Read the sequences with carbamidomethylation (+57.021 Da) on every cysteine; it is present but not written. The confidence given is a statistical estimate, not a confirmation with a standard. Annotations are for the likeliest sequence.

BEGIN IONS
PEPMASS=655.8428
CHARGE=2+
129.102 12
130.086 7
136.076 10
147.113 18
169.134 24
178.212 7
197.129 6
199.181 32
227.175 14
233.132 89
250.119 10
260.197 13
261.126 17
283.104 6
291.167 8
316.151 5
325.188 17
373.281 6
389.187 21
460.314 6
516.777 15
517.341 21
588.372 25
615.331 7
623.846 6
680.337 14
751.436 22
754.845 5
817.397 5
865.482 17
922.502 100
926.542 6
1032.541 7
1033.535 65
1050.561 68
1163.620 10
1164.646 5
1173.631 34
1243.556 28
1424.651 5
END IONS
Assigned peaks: {"y(1)": 147.113, "y(2)": 260.197, "y(3)": 373.281, "y(4)": 460.314, "y(6)": 588.372, "y(7)": 751.436, "y(8)": 865.482, "y(9)": 922.502, "y(10)": 1050.561, "b(2)": 261.126, "b(3)": 389.187, "y(1)-H2O": 129.102, "y(1)-NH3": 130.086, "y(10)-H2O": 1032.541, "y(10)-NH3": 1033.535, "y(10)-H2O++": 516.777, "b(2)-CH4SO": 197.129, "b(3)-CH4SO": 325.188, "a(2)": 233.132, "precursor-CH4SO++": 623.846, "int. LL-CO": 199.181, "int. LL": 227.175, "Y immonium": 136.076}
Peptide: M[+15.9949]LQGNYAGSLLK
Match confidence: secure, 99%
Modifications: oxidation on M1
Theoretical neutral mass: 1309.6700 Da
Precursor mass error: +0.8 ppm
Share of listed intensity explained: 75%
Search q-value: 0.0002
Residues whose order the peaks leave open: M1-L2, A7-G8

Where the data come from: Species listed for the study: Spodoptera frugiperda and Trichoplusia ni. Recorded for this sample: strain: High Five; material: cells; extract: tryptic peptides, high pH reversed-phase prefractionated; method: MaxQuant Andromeda peak list, HCD FTMS. Digestion enzyme: trypsin. Multiply charged fragments may be listed at their singly charged m/z, since the data were charge-deconvoluted.